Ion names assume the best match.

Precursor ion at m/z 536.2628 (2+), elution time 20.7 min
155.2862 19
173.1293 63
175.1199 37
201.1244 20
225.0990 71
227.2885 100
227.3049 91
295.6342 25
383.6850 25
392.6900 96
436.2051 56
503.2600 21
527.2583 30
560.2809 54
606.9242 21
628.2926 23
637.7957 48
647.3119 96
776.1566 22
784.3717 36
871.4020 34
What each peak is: 175.1199 is y1, 503.2600 is y4, 560.2809 is y5, 647.3119 is y6, 784.3717 is y7, 392.6900 is y7^2+, 871.4020 is y8, 436.2051 is y8^2+, 201.1244 is b2, 383.6850 is y7-18^2+, 173.1293 is a2, 527.2583 is parent-18^2+, 225.0990 is SH internal
Proposed peptide: SLSHSGQEAR
Chance of being right: 0.99
Elemental formula: C42H70N16O17; Calculated monoisotopic mass: 1070.5105 Da; Explained intensity: 65%; Bonds covered: 6 of 9; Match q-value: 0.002; Precursor neutral mass: 1070.511 Da; Residues the ladder does not order: S1-L2, Q7-A9

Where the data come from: The sample was taken from Arabidopsis thaliana. Conditions of this sample: strain: Col-0; material: seedlings, 7-day-old; extract: streptavidin pull-down of biotinylated proteins, on-bead trypsin digest. The peptides come from proteins digested with trypsin. Precursors were fragmented using HCD; instrument: Orbitrap Exploris 480.